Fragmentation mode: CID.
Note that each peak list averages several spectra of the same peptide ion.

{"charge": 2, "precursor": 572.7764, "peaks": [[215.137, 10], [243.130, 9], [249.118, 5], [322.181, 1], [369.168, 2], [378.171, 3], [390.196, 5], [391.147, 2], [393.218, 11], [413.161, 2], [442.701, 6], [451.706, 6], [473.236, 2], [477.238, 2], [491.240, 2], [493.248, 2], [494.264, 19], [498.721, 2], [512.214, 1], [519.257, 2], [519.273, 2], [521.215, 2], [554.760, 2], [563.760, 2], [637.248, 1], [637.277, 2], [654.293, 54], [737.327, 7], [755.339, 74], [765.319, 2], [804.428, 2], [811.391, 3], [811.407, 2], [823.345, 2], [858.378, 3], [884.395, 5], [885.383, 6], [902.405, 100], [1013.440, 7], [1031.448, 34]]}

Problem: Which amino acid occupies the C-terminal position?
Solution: Arginine [R].

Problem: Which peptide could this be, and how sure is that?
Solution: LEFTC[Carbamidomethyl]TAFR, probability 0.99

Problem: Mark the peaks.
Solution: 215.14 [a(2)], 243.13 [b(2)], 249.12 [int(FT)], 322.18 [y(2)], 369.17 [y(6)-H2O 2+], 378.17 [y(6) 2+], 390.20 [b(3)], 393.22 [y(3)], 442.70 [y(7)-H2O 2+], 451.71 [y(7) 2+], 473.24 [b(4)-H2O], 477.24 [y(4)-NH3], 491.24 [b(4)], 494.26 [y(4)], 563.76 [precursor-H2O 2+], 654.29 [y(5)], 737.33 [y(6)-H2O], 755.34 [y(6)], 823.35 [b(7)], 884.40 [y(7)-H2O], 885.38 [y(7)-NH3], 902.41 [y(7)], 1013.44 [y(8)-H2O], 1031.45 [y(8)]

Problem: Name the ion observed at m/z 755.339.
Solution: The ion y(6) gives the peak at m/z 755.339; it corresponds to the last 6 residues (TCTAFR), charge 1+.

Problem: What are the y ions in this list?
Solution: y2, y3, y4, y5, y6, y7 and y8.

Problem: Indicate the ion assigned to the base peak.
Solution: m/z 902.405 is identified as y(7), representing the last 7 residues (FTCTAFR), charge 1+.